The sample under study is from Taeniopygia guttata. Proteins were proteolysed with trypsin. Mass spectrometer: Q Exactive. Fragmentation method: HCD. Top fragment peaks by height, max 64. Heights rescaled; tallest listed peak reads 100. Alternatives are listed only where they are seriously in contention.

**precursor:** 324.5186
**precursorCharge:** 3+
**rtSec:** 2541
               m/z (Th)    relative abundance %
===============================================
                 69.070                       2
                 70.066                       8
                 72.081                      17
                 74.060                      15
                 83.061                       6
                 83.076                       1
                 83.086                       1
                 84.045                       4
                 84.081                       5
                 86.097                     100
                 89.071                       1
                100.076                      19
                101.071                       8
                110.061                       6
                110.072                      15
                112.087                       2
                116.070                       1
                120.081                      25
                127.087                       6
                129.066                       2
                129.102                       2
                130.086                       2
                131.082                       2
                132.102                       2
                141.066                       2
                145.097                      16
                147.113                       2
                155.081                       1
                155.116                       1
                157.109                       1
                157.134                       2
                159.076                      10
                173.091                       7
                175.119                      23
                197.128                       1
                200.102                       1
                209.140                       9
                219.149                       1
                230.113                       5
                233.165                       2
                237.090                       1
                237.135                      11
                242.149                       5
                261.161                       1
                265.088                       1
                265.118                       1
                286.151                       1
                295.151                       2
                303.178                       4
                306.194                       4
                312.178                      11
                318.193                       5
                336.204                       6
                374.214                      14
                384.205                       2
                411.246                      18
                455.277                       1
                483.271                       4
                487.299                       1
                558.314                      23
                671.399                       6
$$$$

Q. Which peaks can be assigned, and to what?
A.
175.12 → y1
312.18 → y2
411.25 → y3
558.31 → y4
671.40 → y5
336.20 → y5²⁺
173.09 → b2
230.11 → b3
157.11 → y1-H2O
295.15 → y2-NH3
155.08 → b2-H2O
145.10 → a2
101.07 → internal-GA-CO
129.07 → internal-GA
131.08 → internal-TG-CO
141.07 → internal-TG-H2O
159.08 → internal-TG
209.14 → internal-VH-CO
233.17 → internal-LF-CO
237.14 → internal-VH
242.15 → internal-GAL
261.16 → internal-LF
384.21 → internal-FVH
72.08 → Imm-V
74.06 → Imm-T
86.10 → Imm-L/I
110.07 → Imm-H
112.09 → Imm-R-NH3
120.08 → Imm-F

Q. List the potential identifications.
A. {"ATGALFVHR": "99%"}

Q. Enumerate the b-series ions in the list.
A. b2 and b3.

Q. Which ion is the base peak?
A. m/z 86.097 is labelled Imm-L/I, which refers to the immonium ion of leucine or isoleucine.

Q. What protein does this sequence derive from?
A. NADH dehydrogenase [ubiquinone] flavoprotein 2, mitochondrial (NDUFV2, B5G0Q5), residues 29 to 37.